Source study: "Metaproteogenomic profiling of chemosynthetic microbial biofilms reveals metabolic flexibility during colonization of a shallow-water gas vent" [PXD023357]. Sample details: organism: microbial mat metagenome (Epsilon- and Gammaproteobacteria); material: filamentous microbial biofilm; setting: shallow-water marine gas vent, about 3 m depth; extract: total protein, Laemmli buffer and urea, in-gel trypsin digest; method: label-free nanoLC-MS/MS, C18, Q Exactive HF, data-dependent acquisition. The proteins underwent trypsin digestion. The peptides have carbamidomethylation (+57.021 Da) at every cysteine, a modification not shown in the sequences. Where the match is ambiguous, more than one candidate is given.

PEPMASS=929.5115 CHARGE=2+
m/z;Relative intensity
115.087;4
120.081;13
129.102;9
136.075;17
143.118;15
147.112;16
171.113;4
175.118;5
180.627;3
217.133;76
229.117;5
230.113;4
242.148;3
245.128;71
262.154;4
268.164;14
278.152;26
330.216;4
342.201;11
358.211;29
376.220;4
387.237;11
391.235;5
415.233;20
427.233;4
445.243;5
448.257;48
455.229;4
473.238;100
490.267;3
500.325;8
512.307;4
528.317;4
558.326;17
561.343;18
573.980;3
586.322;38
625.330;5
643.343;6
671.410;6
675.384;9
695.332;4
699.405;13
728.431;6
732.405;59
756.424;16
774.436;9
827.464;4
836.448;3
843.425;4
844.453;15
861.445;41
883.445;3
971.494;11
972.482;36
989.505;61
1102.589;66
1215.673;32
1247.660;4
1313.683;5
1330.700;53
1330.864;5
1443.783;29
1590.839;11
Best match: GLPFLDLIQEGNIGLMK, probability 0.99
Mass error: +0.8 ppm; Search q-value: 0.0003; Precursor neutral mass: 1857.008 Da
Assigned peaks:
ion	m/z
y1 +K	147.112
y2 +M	278.152
y3 +L	391.235
y4 +G	448.257
y5 +I	561.343
y6 +N	675.384
y7 +G	732.405
y8 +E	861.445
y9 +Q	989.505
y10 +I	1102.589
y11 +L	1215.673
y12 +D	1330.700
y13 +L	1443.783
y14 +F	1590.839
y15 2+ +P	844.453
b2 +GL	171.113
b3 +P	268.164
b4 +F	415.233
b5 +L	528.317
b6 +D	643.343
b7 +L	756.424
y1-H2O	129.102
y9-H2O	971.494
y9-NH3	972.482
y12-NH3	1313.683
b6-H2O	625.330
a2	143.118
a4	387.237
a5	500.325
a7	728.431
int PF-CO	217.133
int LD	229.117
int IQ	242.148
int PF	245.128
int LDL	342.201
int LPF	358.211
int PFLD	473.238
int PFLDL	586.322
int PFLDLI	699.405
imm F	120.081